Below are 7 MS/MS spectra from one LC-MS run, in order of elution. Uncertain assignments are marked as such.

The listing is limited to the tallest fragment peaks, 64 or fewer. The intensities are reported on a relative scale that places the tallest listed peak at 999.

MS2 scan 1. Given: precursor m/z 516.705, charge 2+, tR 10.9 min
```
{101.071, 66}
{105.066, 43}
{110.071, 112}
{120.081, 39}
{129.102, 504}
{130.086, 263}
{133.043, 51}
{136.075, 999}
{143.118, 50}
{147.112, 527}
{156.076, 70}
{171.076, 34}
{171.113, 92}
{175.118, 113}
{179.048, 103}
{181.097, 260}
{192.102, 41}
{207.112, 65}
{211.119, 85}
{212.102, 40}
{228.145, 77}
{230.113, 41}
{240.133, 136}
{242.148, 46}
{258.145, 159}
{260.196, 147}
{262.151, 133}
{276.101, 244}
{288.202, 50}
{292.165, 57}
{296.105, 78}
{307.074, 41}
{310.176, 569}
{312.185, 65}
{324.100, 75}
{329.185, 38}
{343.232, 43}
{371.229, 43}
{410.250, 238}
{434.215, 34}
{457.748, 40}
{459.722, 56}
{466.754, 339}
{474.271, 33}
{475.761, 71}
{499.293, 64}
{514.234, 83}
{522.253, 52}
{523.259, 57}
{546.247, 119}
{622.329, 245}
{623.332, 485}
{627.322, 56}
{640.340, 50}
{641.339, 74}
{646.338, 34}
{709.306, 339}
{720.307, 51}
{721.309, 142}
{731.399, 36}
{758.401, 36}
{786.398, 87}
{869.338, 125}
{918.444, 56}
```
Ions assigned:
* 179.048 = y1 +C(cam)
* 276.101 = y2 +P
* 546.247 = y4 +NR
* 709.306 = y5 +Y
* 869.338 = y6 +C(cam)
* 324.100 = b2 +YC(cam)
* 296.105 = a2
* 434.215 = internal-YNR
* 133.043 = immonium C(cam)
* 136.075 = immonium Y
Match: YC(cam)YNRPC(cam)
P(correct): 0.75
Other possibilities: none close
Neutral mass: 1031.395 Da

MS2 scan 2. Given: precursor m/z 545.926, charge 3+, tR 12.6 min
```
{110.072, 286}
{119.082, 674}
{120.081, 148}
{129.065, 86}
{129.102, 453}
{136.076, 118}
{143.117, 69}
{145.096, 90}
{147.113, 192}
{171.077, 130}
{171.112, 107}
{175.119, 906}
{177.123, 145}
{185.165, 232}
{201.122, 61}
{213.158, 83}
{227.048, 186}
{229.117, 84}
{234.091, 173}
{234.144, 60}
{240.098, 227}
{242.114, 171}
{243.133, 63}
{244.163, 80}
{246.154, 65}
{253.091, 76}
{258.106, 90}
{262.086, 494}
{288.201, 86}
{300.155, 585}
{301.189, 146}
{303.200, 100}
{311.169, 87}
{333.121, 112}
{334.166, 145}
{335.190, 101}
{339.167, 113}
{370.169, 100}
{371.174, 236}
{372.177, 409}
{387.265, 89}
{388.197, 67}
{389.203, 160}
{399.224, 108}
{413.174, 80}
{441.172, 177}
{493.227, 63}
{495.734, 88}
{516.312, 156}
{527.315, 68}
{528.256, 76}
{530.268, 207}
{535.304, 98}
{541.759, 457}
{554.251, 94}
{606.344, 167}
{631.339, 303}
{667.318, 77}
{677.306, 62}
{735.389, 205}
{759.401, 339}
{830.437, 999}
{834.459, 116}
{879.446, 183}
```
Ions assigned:
* 175.119 = y1 +R
* 530.268 = y5
* 667.318 = y6 +H
* 334.166 = y6^2+
* 493.227 = y10^2+
* 541.759 = y11^2+ +P
* 441.172 = b4
* 554.251 = b5 +I
* 171.077 = b2-H2O
* 413.174 = a4
* 110.072 = immonium H
* 120.081 = immonium F
Match: STDHIPGGGFHGSNPR
P(correct): 0.80
Other possibilities: none close
Neutral mass: 1634.756 Da

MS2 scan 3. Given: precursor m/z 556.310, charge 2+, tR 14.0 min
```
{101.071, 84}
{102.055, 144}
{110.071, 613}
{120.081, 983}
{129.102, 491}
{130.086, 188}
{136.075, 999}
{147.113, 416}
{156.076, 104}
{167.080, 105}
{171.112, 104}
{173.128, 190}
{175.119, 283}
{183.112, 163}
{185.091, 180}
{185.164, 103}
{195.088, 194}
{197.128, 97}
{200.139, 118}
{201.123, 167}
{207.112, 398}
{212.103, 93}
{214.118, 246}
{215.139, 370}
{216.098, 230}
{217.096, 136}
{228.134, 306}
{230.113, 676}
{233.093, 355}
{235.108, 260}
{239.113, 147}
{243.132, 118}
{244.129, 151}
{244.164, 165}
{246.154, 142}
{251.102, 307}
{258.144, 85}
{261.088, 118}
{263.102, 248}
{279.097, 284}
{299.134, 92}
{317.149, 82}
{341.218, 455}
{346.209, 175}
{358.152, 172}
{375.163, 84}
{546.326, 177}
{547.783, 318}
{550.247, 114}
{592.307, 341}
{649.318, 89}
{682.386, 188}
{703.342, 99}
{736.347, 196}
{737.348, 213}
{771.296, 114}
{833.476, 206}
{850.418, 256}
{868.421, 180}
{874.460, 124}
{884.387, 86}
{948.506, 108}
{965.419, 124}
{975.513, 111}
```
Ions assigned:
* 147.113 = y1 +K
* 244.164 = y2 +P
* 341.218 = y3 +P
* 682.386 = y7
* 216.098 = b2 +TN
* 317.149 = b3 +T
* 129.102 = y1-H2O
* 130.086 = y1-NH3
* 299.134 = b3-H2O
Match: TNTLAGNVPPK
P(correct): 0.85
Other possibilities: none close
Neutral mass: 1110.605 Da; Specificity: one end was not made by the enzyme

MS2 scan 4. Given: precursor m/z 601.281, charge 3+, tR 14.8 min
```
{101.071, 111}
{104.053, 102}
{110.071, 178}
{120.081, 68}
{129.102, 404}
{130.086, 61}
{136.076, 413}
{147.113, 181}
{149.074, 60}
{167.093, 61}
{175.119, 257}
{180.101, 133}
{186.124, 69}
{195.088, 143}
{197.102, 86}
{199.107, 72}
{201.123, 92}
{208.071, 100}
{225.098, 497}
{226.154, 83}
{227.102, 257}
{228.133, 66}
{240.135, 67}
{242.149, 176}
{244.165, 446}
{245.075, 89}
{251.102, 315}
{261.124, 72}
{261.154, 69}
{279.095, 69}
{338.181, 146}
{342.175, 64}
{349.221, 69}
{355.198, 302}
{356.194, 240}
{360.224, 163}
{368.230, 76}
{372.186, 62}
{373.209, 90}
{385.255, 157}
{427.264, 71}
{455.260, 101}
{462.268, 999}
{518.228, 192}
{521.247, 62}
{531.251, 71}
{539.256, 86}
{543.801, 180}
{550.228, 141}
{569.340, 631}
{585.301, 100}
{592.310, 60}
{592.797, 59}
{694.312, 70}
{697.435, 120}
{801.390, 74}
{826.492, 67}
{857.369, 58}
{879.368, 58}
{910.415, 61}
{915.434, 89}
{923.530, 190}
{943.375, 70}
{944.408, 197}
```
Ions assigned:
* 147.113 = y1 +K
* 244.165 = y2 +P
* 373.209 = y3 +E
* 801.390 = y7
* 915.434 = y8 +N
* 225.098 = b2 +SH
* 539.256 = b6
* 129.102 = y1-H2O
* 130.086 = y1-NH3
* 226.154 = y2-H2O
* 355.198 = y3-H2O
* 521.247 = b6-H2O
* 261.124 = b6-H2O^2+
* 197.102 = a2
* 228.133 = internal-GGL
* 101.071 = immonium Q
* 110.071 = immonium H
* 120.081 = immonium F
* 136.076 = immonium Y
Match: SHGGLSYGQNGSHFEPK
P(correct): 0.90
Other possibilities: none close
Taxon: Arabidopsis thaliana; Neutral mass: 1800.821 Da

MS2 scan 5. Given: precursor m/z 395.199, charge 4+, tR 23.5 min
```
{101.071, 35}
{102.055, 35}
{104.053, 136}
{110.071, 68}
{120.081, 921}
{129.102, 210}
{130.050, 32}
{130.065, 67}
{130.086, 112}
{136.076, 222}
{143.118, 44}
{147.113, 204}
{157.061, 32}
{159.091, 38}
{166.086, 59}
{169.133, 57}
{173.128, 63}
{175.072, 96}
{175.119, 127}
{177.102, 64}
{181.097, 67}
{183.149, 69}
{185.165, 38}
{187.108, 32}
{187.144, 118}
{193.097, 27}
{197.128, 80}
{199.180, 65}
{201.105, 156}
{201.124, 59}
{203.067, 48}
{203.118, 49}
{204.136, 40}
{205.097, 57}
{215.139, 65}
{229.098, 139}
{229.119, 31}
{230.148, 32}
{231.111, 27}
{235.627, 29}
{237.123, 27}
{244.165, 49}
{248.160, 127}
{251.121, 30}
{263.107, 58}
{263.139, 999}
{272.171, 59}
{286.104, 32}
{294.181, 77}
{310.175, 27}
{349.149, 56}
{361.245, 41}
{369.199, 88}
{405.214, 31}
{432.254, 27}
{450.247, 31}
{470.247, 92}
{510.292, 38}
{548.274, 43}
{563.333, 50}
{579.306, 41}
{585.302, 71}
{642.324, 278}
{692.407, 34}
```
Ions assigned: no assignments
Match: no reliable match
Neutral mass: 1576.767 Da

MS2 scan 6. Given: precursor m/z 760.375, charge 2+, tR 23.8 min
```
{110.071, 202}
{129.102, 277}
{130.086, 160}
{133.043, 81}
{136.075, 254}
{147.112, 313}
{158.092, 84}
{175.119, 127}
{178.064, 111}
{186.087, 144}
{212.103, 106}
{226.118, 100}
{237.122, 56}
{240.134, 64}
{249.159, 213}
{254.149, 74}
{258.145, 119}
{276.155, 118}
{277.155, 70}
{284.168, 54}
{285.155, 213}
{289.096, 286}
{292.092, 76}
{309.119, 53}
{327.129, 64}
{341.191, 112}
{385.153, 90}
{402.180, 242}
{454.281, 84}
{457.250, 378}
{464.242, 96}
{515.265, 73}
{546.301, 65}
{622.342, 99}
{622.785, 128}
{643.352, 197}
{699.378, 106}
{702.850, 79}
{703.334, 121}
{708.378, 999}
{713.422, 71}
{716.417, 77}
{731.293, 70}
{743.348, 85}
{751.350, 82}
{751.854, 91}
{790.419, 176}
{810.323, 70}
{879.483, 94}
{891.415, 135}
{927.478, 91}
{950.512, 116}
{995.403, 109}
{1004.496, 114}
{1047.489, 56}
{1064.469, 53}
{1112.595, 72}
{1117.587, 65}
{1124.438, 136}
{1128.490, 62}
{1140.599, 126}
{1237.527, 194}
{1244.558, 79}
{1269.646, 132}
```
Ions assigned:
* 147.112 = y1 +K
* 284.168 = y2 +H
* 341.191 = y3 +G
* 454.281 = y4 +L
* 716.417 = y6 +YV
* 879.483 = y7 +Y
* 950.512 = y8 +A
* 702.850 = y12^2+
* 212.103 = b2 +NP
* 327.129 = b3 +D
* 129.102 = y1-H2O
* 130.086 = y1-NH3
* 699.378 = y6-NH3
* 309.119 = b3-H2O
* 751.350 = p-NH3^2+
* 110.071 = immonium H
* 136.075 = immonium Y
* 751.854 = p-NH3^2+ 13C
Match: NPDNQAYYVLGHK at M+1
P(correct): 0.99
Other possibilities: none close
Neutral mass: 1518.735 Da (M+1 peak)

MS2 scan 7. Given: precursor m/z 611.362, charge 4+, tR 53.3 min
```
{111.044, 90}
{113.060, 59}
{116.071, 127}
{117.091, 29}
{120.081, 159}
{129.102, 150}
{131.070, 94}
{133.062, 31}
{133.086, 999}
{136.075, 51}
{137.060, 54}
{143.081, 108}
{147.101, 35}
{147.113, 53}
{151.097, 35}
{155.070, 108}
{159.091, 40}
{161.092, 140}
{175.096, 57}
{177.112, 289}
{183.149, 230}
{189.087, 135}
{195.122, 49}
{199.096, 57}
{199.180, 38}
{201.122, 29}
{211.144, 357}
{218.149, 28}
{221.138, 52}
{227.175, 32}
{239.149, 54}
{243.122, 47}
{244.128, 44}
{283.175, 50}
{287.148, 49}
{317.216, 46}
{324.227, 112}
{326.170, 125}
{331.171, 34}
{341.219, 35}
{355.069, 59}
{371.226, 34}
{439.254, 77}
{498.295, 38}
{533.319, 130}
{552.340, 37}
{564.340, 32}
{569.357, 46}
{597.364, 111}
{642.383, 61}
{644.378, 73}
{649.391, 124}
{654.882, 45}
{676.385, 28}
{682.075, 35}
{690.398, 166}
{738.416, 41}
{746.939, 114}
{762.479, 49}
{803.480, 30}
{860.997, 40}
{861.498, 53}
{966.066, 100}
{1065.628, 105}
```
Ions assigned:
* 147.113 = y1 +K
* 218.149 = y2 +A
* 317.216 = y3 +V
* 642.383 = y6 +PLD
* 1065.628 = y10
* 533.319 = y10^2+
* 597.364 = y11^2+ +K
* 654.882 = y12^2+ +D
* 690.398 = y13^2+ +A
* 746.939 = y14^2+ +L
* 498.295 = y14^3+
* 803.480 = y15^2+ +I
* 860.997 = y16^2+ +D
* 966.066 = y18^2+ +PL
* 644.378 = y18^3+
* 682.075 = y19^3+ +L
* 564.340 = y21^4+ +PL
* 189.087 = b2 +ST
* 129.102 = y1-H2O
* 201.122 = y2-NH3
* 738.416 = y14-NH3^2+
* 161.092 = a2
* 324.227 = internal-PLL
* 326.170 = internal-PLD
* 439.254 = internal-LPLD
* 552.340 = internal-PLDIL
* 649.391 = internal-PLLPLD
* 861.498 = y16^2+ 13C
Match: STPLLPLDILADKPPTKPLDVAK
P(correct): 0.99
Other possibilities: none close
Taxon: Arabidopsis thaliana; Neutral mass: 2441.419 Da; Specificity: one end was not made by the enzyme

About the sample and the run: The sample derives from Arabidopsis thaliana. Sample conditions: material: anthers; time: flower stage 12-15; genotype: QQS overexpression (35S:QQS-Flag); extract: anti-FLAG immunoprecipitation. The proteins were cleaved with trypsin. Setup: LTQ, HCD.